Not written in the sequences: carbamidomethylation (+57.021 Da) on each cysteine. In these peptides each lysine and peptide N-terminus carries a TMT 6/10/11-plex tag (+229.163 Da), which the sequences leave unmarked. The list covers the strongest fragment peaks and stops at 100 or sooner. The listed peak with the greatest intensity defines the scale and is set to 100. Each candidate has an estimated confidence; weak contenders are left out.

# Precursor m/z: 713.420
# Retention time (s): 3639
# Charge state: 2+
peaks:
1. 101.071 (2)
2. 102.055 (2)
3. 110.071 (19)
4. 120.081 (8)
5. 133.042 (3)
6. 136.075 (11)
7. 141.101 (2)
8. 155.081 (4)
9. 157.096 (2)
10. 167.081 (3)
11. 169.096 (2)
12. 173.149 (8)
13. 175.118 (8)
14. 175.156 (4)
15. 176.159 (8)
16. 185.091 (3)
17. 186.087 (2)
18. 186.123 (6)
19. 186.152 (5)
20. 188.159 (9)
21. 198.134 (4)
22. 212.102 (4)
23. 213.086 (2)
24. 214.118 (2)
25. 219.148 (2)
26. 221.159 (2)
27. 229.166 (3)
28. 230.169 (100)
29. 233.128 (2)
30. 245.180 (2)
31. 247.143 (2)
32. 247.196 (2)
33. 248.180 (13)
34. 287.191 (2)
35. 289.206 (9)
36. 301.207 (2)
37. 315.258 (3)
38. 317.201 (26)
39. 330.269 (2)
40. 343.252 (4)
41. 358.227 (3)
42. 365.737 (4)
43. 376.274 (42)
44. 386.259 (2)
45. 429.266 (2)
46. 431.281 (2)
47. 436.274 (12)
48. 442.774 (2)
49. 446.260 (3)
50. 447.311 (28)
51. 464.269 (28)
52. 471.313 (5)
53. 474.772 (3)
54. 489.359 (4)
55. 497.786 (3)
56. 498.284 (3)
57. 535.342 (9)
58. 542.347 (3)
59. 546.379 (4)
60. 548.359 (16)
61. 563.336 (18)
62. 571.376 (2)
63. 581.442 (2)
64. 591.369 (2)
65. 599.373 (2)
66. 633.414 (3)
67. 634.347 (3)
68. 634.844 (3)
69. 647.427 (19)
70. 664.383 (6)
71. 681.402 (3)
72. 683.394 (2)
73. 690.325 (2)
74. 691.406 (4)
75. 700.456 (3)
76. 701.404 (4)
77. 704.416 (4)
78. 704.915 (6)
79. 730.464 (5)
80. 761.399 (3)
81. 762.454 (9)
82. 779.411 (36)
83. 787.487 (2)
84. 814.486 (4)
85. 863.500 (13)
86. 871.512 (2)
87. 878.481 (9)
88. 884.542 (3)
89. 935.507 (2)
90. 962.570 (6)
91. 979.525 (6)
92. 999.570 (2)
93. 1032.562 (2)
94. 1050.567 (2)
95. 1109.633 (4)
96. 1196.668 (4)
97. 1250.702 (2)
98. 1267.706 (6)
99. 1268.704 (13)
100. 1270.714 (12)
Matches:
  SFVTDVTAK, 0.99
PTMs: only the fixed ones
Formula: C59[13C]8H110N12[15N]2O19
Intensity explained: 60%
Bonds covered: 8 of 8
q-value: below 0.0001
Protein: Structure-specific endonuclease subunit EME1 (Eme1, Q8BJW7)
Marked peaks:
120.081	F immonium
219.148	internal-FV-CO
230.169	intact tag
247.143	internal-FV
289.206	a1
317.201	b1
376.274	y1
436.274	a2
446.260	b2-H2O
447.311	y2
464.269	b2
535.342	a3
548.359	y3
563.336	b3
647.427	y4
664.383	b4
704.416	prec-H2O(2+)
704.915	prec-H2O(2+) iso1
761.399	b5-H2O
762.454	y5
779.411	b5
863.500	y6
878.481	b6
962.570	y7
979.525	b7
1032.562	b8-H2O
1050.567	b8
1109.633	y8

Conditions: The sample was prepared from Mus musculus. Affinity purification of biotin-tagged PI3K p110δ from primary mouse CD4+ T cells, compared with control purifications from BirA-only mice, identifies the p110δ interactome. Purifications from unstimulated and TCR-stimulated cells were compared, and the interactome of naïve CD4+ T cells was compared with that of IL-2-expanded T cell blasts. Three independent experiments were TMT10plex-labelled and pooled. Conditions of this sample: material: CD4+ T cell blasts; extract: streptavidin affinity purification; mixed: p110δ-AviTag vs control pull-down, unstimulated vs TCR-stimulated. Proteolysis was carried out with trypsin. Mass spectrometer: Q Exactive Plus. Fragmentation method: HCD.